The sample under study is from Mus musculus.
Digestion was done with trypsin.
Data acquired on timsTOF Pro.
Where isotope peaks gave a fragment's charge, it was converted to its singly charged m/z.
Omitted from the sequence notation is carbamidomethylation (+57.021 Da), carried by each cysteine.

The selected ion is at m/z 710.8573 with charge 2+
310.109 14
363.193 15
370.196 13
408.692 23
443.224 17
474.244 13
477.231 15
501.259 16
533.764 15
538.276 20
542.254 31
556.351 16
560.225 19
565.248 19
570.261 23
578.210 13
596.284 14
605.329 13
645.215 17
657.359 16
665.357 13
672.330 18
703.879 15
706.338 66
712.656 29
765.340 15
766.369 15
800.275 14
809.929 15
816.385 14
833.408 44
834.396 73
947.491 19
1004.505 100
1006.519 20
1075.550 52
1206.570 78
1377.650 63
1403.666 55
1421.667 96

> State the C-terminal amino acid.
K, that is, lysine.

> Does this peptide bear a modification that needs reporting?
No, none.

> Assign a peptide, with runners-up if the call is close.
TIMAGLQQTNSEK - high, 99%

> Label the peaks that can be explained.
1004.505 -> y9, 1206.570 -> y11, 834.396 -> y7, 706.338 -> y6, 1075.550 -> y10, 408.692 -> y7-H2O 2+, 538.276 -> y10 2+, 947.491 -> y8, 363.193 -> y3, 477.231 -> y4, 816.385 -> y7-H2O, 474.244 -> b5

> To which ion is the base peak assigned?
Ion: y9. m/z: 1004.505. Corresponds to the last 9 residues (GLQQTNSEK), charge 1+.